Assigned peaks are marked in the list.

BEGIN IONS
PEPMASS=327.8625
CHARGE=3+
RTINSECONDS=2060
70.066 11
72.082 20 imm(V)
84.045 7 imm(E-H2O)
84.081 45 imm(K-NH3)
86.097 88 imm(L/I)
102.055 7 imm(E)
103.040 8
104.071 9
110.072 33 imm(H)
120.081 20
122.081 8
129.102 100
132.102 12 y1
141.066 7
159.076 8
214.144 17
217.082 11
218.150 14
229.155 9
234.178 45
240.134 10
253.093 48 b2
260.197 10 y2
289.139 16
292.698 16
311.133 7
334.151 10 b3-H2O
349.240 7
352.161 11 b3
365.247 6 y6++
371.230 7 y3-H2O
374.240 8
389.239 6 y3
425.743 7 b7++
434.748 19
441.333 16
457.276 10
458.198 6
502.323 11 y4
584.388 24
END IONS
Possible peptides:
1) HDVKLEKL | 0.99
Mods: none | Chemical formula: C44H76N12O13 | Mass error: +0.2 ppm | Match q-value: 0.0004 | Source protein: Centrosome-associated protein 350 (CEP350, Q5VT06) | Residues: 278-285 | Neutral mass: 980.566 Da

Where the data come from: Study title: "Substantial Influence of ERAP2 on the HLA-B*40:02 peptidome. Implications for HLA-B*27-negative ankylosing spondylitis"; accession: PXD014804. The sample was obtained from Homo sapiens. Experimental condition: strain: HMy2.C1R transfected with HLA-B*40:02; material: B lymphoblastoid cells; extract: HLA class I-bound peptides (W6/32 immunoaffinity, acid elution). The samples were not digested with a protease. Recorded with HCD fragmentation (instrument: Q Exactive).